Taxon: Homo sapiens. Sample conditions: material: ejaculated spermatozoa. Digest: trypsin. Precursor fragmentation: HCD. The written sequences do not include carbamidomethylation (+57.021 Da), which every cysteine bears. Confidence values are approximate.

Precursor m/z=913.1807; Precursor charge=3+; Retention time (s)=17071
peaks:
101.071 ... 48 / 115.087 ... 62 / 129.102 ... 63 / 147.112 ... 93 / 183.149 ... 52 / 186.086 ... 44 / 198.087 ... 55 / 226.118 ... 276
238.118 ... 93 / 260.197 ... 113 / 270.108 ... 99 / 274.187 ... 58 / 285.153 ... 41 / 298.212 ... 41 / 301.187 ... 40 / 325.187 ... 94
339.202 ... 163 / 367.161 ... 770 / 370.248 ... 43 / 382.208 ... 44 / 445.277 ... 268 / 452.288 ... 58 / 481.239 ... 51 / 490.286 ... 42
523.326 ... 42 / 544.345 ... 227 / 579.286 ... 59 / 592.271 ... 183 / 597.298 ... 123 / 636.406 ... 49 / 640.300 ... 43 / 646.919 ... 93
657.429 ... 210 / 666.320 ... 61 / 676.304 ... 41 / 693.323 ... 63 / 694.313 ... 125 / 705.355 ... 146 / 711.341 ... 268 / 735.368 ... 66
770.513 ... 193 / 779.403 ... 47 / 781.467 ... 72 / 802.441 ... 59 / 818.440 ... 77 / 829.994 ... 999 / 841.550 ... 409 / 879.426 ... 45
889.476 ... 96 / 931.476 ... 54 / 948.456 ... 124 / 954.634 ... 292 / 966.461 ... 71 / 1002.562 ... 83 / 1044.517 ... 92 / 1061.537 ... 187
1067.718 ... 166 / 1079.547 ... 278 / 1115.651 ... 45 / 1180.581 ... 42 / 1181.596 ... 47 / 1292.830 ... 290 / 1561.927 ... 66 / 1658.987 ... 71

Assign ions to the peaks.
y16++ (829.994), int. PPGD (367.161), y8+ (841.550), y9+ (954.634), y12+ (1292.830), b13+ (1079.547), int. PQ (226.118), y4+ (445.277), b9+ (711.341), y5+ (544.345), y6+ (657.429), y7+ (770.513), b13-H2O+ (1061.537), int. PPGDPQ (592.271), y10+ (1067.718), int. PQL (339.202), b9-NH3+ (694.313), b12-H2O+ (948.456), b8+ (597.298), y2+ (260.197), int. PGD (270.108), int. PIN (325.187), y12++ (646.919), y1+ (147.112), y15++ (781.467), b12+ (966.461), y16+ (1658.987), y15+ (1561.927), y1-H2O+ (129.102), b8-H2O+ (579.286), int. PQLI (452.288), b3-H2O+ (198.087), int. PQLIAI (636.406), imm. Q (101.071), b11+ (879.426), int. GPIN (382.208), int. GQ (186.086), y3-H2O+ (370.248), int. PQLIA (523.326), int. LIA (298.212)

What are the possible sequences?
ASGGGGPINPASLPPGDPQLIAIIVGQLK [confident, 99%]

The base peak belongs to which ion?
Ion: y16++. m/z: 829.994. Corresponds to the last 16 residues (PPGDPQLIAIIVGQLK), charge 2+.

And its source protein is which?
Biorientation of chromosomes in cell division protein 1-like 2 (BOD1L2, Q8IYS8), residues 19 to 47.

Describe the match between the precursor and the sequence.
Against the calculated m/z of 913.1797, the error is +1.0 ppm.

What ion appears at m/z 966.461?
m/z 966.461 corresponds to b12+, i.e. the first 12 residues (ASGGGGPINPAS), charge 1+.